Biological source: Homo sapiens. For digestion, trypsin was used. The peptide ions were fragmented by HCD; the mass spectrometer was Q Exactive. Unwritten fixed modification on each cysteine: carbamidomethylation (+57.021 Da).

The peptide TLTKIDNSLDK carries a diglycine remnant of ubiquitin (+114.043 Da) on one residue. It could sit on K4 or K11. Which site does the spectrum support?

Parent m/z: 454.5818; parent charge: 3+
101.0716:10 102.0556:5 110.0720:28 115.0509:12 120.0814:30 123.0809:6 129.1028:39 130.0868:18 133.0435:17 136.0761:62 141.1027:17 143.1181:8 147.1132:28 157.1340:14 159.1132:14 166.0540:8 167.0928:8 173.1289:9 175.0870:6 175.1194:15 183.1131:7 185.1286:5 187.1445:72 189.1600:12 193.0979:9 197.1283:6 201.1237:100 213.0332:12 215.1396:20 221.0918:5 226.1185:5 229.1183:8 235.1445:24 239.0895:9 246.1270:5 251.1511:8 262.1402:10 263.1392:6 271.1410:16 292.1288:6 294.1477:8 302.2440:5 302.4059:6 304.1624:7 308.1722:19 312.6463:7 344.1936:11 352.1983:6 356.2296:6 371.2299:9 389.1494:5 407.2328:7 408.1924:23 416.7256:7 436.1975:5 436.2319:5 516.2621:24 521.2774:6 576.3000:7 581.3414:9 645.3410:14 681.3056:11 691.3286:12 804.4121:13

y1 at 147.1132, y6 at 691.3286 and y7 at 804.4121 can be matched with the modification on K4, but not with it on K11. K4 is the site: TLTK[GG]IDNSLDK.

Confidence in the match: confident, 99%
Identified fragments:
129.1028	y1-18
130.0868	y1-17
147.1132	y1
187.1445	a2
197.1283	b2-18
215.1396	b2
262.1402	y2
576.3000	y5
691.3286	y6
804.4121	y7